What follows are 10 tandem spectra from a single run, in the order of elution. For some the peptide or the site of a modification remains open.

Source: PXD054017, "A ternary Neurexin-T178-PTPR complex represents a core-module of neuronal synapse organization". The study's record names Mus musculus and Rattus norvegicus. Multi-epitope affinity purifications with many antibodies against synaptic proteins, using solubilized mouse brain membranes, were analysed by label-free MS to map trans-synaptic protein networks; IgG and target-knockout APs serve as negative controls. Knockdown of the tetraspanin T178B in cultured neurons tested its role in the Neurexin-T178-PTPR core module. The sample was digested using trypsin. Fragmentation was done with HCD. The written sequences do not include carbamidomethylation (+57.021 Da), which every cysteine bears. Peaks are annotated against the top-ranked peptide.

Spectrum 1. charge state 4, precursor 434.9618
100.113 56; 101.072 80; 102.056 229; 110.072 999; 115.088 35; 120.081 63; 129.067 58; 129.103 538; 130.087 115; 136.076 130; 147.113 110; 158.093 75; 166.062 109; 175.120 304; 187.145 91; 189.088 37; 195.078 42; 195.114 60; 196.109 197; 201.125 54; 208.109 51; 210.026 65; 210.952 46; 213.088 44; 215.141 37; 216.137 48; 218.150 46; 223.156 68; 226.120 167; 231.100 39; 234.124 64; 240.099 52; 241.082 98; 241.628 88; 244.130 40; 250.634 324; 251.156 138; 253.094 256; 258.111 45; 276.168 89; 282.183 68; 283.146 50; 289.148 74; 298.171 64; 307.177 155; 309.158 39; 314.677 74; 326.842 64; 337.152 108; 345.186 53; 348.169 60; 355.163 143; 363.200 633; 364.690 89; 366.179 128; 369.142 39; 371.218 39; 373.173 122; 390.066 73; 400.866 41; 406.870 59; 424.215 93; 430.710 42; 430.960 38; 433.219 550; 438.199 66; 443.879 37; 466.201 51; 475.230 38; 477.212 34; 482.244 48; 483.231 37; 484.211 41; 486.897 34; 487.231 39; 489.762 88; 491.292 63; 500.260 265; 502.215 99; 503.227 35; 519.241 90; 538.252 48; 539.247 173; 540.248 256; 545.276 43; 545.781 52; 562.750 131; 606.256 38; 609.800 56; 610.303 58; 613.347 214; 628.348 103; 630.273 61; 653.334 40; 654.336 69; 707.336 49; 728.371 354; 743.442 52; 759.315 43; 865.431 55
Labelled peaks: 101.07 [immonium Q], 102.06 [immonium E], 110.07 [immonium H], 158.09 [y1-17], 175.12 [y1], 189.09 [internal ST], 216.14 [a2], 226.12 [b2-18], 240.10 [internal EQ-18], 241.63 [y4-18^2+], 244.13 [b2], 250.63 [y4^2+], 253.09 [internal HD], 258.11 [internal EQ], 276.17 [y2], 289.15 [y7^3+], 298.17 [y5-18^2+], 307.18 [y5^2+], 326.84 [y8^3+], 345.19 [y3-18], 355.16 [b3-18], 363.20 [y3], 364.69 [y6^2+], 366.18 [internal LHD], 373.17 [b3], 424.22 [y7-18^2+], 430.71 [prec-17^4+], 430.96 [prec-17^4+ isotope], 433.22 [y7^2+], 482.24 [y4-18], 483.23 [y4-17], 484.21 [b4-18], 489.76 [y8^2+], 500.26 [y4], 502.22 [b4], 545.28 [y9-18^2+], 545.78 [y9-18^2+ isotope], 562.75 [b9^2+], 609.80 [y10-17^2+], 610.30 [y10-17^2+ isotope], 613.35 [y5], 630.27 [b5], 728.37 [y6], 759.32 [b6], 865.43 [y7]
Interpretation: (+27.99)-SKEEQELHDIHSTR
Est. probability: 85%
Runners-up: other 15%
Modifications: formylation on the N-terminus; Chemical formula: C71H113N23O28; Error: +3.2 ppm; Backbone bonds with an ion: 12 of 13; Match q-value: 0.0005; Residues the ladder does not order: S1-K2

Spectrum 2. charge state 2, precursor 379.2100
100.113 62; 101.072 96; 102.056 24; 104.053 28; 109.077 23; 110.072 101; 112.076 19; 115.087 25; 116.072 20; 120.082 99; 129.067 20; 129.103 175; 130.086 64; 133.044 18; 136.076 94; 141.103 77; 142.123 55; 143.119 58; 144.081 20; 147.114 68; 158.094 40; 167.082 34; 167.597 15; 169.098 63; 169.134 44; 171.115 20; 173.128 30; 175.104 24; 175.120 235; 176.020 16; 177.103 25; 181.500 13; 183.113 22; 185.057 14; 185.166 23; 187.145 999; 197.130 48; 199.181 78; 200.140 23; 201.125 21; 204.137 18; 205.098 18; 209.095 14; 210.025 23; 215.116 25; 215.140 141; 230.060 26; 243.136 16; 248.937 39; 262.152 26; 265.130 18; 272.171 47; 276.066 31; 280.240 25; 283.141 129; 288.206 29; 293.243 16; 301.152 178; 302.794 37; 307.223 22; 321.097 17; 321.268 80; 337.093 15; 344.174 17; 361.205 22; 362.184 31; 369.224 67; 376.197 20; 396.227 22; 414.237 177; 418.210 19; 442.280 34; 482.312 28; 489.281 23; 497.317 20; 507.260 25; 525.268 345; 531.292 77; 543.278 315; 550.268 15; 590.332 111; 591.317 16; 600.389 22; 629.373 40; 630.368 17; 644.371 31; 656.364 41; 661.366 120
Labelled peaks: 102.06 [immonium E], 129.10 [y1-18], 130.09 [y1-17], 147.11 [y1], 187.15 [a2], 197.13 [b2-18], 204.14 [y2], 215.14 [b2], 243.14 [internal IE], 283.14 [y3-18], 301.15 [y3], 396.23 [y4-18], 414.24 [y4], 525.27 [y5-18], 543.28 [y5], 656.36 [y6]
Interpretation: TIELD(-18.01)GK
Est. probability: 45%
Runners-up: TLEID(-18.01)GK 45%
The I/L forms fit the peaks equally well.

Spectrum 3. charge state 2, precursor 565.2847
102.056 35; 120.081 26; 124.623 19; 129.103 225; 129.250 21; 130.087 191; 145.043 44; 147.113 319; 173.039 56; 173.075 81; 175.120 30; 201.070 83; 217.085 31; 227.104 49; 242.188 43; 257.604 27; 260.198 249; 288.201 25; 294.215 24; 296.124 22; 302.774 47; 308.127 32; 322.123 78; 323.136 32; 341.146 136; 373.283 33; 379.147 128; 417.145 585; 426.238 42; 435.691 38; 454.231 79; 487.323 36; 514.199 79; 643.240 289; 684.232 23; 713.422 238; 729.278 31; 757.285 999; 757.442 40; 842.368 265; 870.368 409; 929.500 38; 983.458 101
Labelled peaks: no assignments
Interpretation: none found

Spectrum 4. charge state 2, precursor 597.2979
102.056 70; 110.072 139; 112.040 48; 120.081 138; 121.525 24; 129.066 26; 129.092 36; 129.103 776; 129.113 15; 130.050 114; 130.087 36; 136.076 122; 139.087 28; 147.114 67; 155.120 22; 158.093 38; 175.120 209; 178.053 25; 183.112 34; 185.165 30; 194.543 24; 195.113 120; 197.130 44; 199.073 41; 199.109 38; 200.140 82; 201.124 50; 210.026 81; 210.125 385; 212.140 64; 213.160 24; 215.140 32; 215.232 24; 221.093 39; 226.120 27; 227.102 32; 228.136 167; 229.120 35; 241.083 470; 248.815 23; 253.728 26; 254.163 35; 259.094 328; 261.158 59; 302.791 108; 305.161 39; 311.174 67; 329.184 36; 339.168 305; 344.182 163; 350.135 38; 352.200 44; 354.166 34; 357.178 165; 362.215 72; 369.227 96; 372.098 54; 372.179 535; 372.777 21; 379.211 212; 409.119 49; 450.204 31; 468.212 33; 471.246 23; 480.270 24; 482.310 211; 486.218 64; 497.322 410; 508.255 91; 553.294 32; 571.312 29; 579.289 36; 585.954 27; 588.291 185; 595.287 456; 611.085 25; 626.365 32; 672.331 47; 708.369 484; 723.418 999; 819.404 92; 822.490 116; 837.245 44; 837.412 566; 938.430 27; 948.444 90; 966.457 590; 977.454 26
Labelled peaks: 102.06 [immonium E], 120.08 [immonium F], 129.11 [immonium R], 158.09 [y1-17], 175.12 [y1], 200.14 [a2], 210.13 [b2-18], 228.14 [b2], 305.16 [y2-17], 329.18 [a3], 339.17 [b3-18], 354.17 [internal EEL-18], 357.18 [b3], 372.18 [internal EEL], 379.21 [y3], 468.21 [b4-18], 486.22 [b4], 508.26 [y4], 588.29 [prec-18^2+], 595.29 [y5], 708.37 [y6], 819.40 [y7-18], 837.41 [y7], 948.44 [y8-18], 966.46 [y8]
Interpretation: (+27.99)-AKEELSEGFR
Est. probability: 65%
Runners-up: AK(+27.99)EELSEGFR 25%
Too few site-determining ions to place the modification firmly.
Protein: Trimeric intracellular cation channel type A (Tmem38a, A6ZIQ8)

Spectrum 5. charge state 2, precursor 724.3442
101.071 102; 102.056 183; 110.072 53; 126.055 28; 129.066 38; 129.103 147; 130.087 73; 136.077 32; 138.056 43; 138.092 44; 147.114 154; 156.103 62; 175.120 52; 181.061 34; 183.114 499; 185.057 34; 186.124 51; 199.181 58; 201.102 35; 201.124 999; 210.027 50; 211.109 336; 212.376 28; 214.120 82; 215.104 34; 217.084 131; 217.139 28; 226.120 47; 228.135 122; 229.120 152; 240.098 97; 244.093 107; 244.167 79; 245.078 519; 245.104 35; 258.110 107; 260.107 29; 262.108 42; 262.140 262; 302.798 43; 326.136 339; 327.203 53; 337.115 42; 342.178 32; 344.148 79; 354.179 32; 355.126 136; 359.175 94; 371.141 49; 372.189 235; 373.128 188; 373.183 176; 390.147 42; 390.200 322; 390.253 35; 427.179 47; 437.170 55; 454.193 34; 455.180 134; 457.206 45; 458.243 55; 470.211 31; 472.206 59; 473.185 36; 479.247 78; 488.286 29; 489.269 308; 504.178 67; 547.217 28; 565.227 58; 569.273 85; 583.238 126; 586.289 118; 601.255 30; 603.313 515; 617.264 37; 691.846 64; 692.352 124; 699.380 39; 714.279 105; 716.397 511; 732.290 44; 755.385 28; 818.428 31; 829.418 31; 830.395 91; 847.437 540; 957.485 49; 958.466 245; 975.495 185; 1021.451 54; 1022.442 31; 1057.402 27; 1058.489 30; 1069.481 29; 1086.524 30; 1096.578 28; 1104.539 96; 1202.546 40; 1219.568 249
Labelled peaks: 101.07 [immonium Q], 102.06 [a1], 129.10 [y1-18], 130.09 [y1-17], 147.11 [y1], 186.12 [internal NV-28], 201.12 [a2], 211.11 [b2-18], 214.12 [internal NV], 215.10 [internal VD], 217.08 [internal DE-28], 228.14 [internal LN], 229.12 [b2], 240.10 [internal EQ-18], 244.09 [internal QN(+0.98)], 245.08 [internal DE], 258.11 [internal EQ], 260.11 [internal QM], 262.14 [y2], 326.14 [b3-18], 327.20 [internal LNV], 342.18 [internal NVQ], 344.15 [b3], 359.18 [internal MLN], 372.19 [y3-18], 390.20 [y3], 455.18 [b4-18], 457.21 [internal NVQN(+0.98)], 458.24 [internal MLNV], 472.21 [internal VDEQ], 473.19 [b4], 489.27 [y4], 504.18 [internal DEQM], 583.24 [b5-18], 586.29 [y5-17], 601.26 [b5], 603.31 [y5], 714.28 [b6-18], 716.40 [y6], 732.29 [b6], 847.44 [y7], 958.47 [y8-17], 975.50 [y8], 1058.49 [b9], 1086.52 [y9-18], 1104.54 [y9], 1202.55 [y10-17], 1219.57 [y10]
Interpretation: EVDEQMLNVQN(+0.98)K
Est. probability: 98%
Runners-up: none close
Modifications: deamidation on N11; Chemical formula: C59H98N16O24S; Error: +5.4 ppm; Backbone bonds with an ion: 10 of 11; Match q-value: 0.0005; Residues the ladder does not order: E1-V2

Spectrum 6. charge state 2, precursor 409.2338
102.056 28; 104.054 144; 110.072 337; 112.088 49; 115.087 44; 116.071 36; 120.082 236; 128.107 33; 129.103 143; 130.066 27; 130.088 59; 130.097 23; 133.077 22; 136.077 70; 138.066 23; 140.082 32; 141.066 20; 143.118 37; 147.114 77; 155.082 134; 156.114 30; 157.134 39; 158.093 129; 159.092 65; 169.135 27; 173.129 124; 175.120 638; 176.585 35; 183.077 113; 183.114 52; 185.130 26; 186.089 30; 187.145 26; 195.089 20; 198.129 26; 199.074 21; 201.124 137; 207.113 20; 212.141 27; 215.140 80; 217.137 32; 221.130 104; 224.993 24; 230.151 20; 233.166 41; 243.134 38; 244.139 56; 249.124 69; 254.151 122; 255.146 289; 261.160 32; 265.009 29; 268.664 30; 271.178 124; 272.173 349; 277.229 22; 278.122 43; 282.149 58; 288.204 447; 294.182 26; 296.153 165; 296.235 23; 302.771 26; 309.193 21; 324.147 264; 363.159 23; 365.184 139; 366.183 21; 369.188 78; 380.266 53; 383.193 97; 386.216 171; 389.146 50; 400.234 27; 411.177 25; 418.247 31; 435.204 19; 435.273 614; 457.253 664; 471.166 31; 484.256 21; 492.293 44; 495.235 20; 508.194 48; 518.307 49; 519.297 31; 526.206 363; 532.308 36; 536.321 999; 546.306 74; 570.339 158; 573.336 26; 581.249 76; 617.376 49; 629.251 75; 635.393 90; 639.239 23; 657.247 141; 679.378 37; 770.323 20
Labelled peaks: 102.06 [immonium E], 112.09 [immonium R-17], 120.08 [immonium F], 155.08 [a2], 158.09 [y1-17], 173.13 [internal VT-28], 175.12 [y1], 183.08 [b2], 183.11 [internal VT-18], 201.12 [internal VT], 221.13 [internal TF-28], 233.17 [internal FL-28], 249.12 [internal TF], 254.15 [a3], 261.16 [internal FL], 268.66 [y4^2+], 271.18 [y2-17], 282.15 [b3], 288.20 [y2], 309.19 [y5-18^2+], 365.18 [b4-18], 383.19 [b4], 418.25 [y3-17], 435.27 [y3], 518.31 [y4-18], 519.30 [y4-17], 536.32 [y4], 617.38 [y5-18], 635.39 [y5]
Interpretation: (-18.01)-EAVTFLR
Est. probability: 75%
Runners-up: other 25%

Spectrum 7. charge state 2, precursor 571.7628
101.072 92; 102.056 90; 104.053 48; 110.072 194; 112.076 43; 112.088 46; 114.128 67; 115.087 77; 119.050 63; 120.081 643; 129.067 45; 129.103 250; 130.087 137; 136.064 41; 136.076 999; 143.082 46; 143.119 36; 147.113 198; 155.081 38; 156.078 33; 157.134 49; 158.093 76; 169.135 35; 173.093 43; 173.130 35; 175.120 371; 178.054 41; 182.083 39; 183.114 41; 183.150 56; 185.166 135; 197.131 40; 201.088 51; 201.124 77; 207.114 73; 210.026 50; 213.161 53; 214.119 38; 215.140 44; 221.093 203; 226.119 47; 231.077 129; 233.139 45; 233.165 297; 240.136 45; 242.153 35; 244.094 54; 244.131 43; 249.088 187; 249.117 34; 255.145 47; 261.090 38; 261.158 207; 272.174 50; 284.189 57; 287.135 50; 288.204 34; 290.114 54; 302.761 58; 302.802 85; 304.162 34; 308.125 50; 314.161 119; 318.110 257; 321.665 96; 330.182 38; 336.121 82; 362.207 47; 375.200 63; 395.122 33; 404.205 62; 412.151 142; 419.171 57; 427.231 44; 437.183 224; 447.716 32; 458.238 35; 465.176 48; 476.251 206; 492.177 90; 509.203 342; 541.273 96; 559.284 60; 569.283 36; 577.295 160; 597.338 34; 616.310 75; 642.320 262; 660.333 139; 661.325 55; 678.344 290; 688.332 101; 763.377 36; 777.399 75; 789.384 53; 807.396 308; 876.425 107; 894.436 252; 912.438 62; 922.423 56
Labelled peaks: 102.06 [immonium E], 112.09 [immonium R-17], 120.08 [immonium F], 136.08 [immonium Y], 158.09 [y1-17], 175.12 [y1], 221.09 [b2], 287.14 [y2-17], 290.11 [a3], 304.16 [y2], 318.11 [b3], 375.20 [y3], 404.21 [y7-18^2+], 437.18 [a4], 458.24 [y4-18], 465.18 [b4], 476.25 [y4], 509.20 [internal YN(-17.03)FT], 559.28 [y5-18], 577.30 [y5], 660.33 [y6-18], 661.33 [y6-17], 678.34 [y6], 807.40 [y7-18], 922.42 [y8]
Interpretation: GYN(-17.03)FTTTAER
Est. probability: 75%
Runners-up: other 25%

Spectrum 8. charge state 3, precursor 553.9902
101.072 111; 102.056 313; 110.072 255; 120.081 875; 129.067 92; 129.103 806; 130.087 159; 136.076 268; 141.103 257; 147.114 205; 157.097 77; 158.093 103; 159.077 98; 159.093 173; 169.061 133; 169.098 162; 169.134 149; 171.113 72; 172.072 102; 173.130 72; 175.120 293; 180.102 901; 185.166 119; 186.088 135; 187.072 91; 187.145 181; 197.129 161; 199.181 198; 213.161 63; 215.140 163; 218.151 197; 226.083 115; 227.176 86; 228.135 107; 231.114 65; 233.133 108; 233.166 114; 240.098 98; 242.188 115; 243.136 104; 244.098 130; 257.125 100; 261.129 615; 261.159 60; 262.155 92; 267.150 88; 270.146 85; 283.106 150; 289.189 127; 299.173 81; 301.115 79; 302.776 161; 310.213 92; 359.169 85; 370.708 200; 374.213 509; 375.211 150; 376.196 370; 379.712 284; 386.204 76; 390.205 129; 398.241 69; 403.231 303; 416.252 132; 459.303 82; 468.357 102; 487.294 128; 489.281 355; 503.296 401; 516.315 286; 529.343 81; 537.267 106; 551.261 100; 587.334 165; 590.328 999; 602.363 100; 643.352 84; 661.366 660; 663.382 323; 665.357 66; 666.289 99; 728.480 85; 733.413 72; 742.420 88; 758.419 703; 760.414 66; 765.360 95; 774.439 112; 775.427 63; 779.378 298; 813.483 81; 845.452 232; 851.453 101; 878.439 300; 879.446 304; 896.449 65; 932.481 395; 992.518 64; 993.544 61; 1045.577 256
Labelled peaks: 158.09 [y1-17], 175.12 [y1], 197.13 [b2-64], 233.13 [a2], 261.13 [b2], 262.16 [y2], 270.15 [internal PAT], 310.21 [b3-64], 359.17 [y3-17], 370.71 [y7-18^2+], 374.21 [b3], 376.20 [y3], 379.71 [y7^2+], 416.25 [internal KLSS], 459.30 [a4], 468.36 [internal LIKL], 487.29 [b4], 489.28 [y4], 587.33 [y11^2+], 590.33 [y5], 643.35 [y6-18], 661.37 [y6], 728.48 [b6], 758.42 [y7], 845.45 [y8], 932.48 [y9], 1045.58 [y10]
Interpretation: IM(+15.99)LIKLSSPATLNSR
Est. probability: 99%
Runners-up: none close
Modifications: oxidation on M2; Chemical formula: C72H130N20O22S; Error: +5.9 ppm; Backbone bonds with an ion: 13 of 14; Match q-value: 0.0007; Protein: Trypsin (P00761); Residues the ladder does not order: I1-M2

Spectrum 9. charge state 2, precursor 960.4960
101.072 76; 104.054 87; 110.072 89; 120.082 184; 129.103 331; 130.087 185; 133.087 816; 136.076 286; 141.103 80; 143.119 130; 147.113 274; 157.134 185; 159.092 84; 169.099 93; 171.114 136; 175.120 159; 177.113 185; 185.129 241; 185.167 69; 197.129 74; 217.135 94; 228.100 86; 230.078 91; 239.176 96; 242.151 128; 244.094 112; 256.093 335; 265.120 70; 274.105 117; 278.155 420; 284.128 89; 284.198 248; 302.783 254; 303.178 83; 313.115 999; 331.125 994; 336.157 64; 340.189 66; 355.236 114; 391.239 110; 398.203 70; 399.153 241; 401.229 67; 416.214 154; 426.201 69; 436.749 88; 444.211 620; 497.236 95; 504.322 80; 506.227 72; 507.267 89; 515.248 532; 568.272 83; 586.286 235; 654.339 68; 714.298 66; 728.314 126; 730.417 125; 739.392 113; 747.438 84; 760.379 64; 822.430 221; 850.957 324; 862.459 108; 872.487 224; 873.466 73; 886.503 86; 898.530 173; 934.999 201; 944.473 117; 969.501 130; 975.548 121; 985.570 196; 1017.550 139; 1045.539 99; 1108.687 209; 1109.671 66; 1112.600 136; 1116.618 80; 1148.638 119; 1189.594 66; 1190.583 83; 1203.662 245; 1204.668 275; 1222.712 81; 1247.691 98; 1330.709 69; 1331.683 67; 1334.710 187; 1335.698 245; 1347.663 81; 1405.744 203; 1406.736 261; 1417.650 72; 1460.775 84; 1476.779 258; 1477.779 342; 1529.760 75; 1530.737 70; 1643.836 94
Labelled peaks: 104.05 [immonium M], 129.10 [y1-18], 130.09 [y1-17], 147.11 [y1], 242.15 [internal GIA], 256.09 [b3-18], 274.11 [b3], 278.16 [y2], 313.12 [b4-18], 331.13 [b4], 340.19 [internal PEL], 391.24 [y3], 416.21 [a5], 426.20 [b5-18], 444.21 [b5], 497.24 [b6-18], 504.32 [y4], 515.25 [b6], 568.27 [b7-18], 586.29 [b7], 730.42 [y6], 1190.58 [b12], 1203.66 [y10], 1204.67 [y10 isotope], 1334.71 [y11], 1405.74 [y12], 1406.74 [y12 isotope], 1476.78 [y13], 1477.78 [y13 isotope], 1529.76 [b15]
Interpretation: (+27.99)-SGTGIAAMSVMRPELIMK
Est. probability: 90%
Runners-up: none close
Modifications: formylation on the N-terminus; Chemical formula: C81H142N22O25S3; Error: +5.0 ppm; Backbone bonds with an ion: 11 of 17; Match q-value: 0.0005; Residues the ladder does not order: S1-T3, S9-R12, P13-E14

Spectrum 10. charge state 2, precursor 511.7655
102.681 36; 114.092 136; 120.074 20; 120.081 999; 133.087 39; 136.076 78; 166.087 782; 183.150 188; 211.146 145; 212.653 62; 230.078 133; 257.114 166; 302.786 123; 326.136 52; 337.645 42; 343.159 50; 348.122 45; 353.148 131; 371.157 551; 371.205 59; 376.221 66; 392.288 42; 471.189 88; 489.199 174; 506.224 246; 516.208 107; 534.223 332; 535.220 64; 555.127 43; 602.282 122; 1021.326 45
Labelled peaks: 114.09 [a1], 120.08 [immonium F], 136.08 [immonium Y], 166.09 [y1], 183.15 [internal IP-28], 211.15 [internal IP], 230.08 [internal DN], 257.11 [b2], 343.16 [a3], 353.15 [b3-18], 371.16 [b3], 376.22 [y3], 506.22 [a4], 516.21 [b4-18], 534.22 [b4]
Interpretation: (+27.99)-IDNYIPIF
Est. probability: 85%
Runners-up: other 15%
Modifications: formylation on the N-terminus; Chemical formula: C50H71N9O14; Error: +4.3 ppm; Backbone bonds with an ion: 5 of 7; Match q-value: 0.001; Residues the ladder does not order: I1-D2, P6-I7